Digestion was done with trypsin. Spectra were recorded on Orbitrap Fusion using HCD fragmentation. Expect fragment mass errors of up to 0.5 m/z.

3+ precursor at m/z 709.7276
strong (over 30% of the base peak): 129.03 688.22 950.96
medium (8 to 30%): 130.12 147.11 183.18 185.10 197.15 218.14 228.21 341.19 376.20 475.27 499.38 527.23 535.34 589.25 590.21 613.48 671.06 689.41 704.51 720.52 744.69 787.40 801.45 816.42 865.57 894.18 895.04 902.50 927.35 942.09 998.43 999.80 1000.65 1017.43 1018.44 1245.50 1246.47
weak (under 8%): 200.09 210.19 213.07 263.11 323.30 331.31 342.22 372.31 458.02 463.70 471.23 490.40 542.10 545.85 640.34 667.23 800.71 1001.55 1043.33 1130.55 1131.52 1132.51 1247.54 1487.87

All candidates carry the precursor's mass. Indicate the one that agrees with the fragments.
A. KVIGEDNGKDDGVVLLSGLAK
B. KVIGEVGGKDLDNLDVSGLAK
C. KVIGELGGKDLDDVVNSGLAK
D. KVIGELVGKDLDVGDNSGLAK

C

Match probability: 99%
Fragment matches: y1-H2O (129.03); y1 (147.11); b2-H2O (210.19); y2 (218.14); b2 (228.21); b3-H2O (323.30); y3 (331.31); b3 (341.19); y5 (475.27); b10-H2O 2+ (490.40); b10 2+ (499.38); b5 (527.23); y6 (589.25); b12 2+ (613.48); b6 (640.34); y20 3+ (667.23); b13 2+ (671.06); y7 (688.22); y7 isotope (689.41); b14 2+ (720.52); y15 2+ (744.69); y8 (787.40); y17 2+ (865.57); y18 2+ (894.18); y9 (902.50); y19 2+ (950.96); y20 2+ (999.80); y10 (1017.43); y10 isotope (1018.44); y11 (1130.55); y12 (1245.50); y15 (1487.87)